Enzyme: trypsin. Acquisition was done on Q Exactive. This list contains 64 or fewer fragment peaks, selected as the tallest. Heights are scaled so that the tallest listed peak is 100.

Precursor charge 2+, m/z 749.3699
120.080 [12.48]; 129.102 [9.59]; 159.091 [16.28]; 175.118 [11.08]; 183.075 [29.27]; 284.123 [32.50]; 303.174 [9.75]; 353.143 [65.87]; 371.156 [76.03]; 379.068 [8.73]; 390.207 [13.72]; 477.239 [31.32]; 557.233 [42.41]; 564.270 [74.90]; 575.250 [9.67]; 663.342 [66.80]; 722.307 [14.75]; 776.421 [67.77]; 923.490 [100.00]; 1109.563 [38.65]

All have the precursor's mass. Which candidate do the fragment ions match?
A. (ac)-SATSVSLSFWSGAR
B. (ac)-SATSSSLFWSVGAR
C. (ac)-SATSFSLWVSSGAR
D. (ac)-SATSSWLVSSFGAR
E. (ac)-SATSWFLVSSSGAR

Selected: E, (ac)-SATSWFLVSSSGAR. How many b and y ions match? 5 for A, 3 for B, 5 for C, 3 for D and 11 for E.

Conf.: 99%
Ions assigned: 120.08 immonium F; 159.09 immonium W; 175.12 y1; 183.08 b2-H2O; 284.12 b3-H2O; 303.17 y3; 371.16 b4-H2O; 390.21 y4; 477.24 y5; 557.23 b5-H2O; 564.27 y6; 575.25 b5; 663.34 y7; 722.31 b6; 776.42 y8; 923.49 y9; 1109.56 y10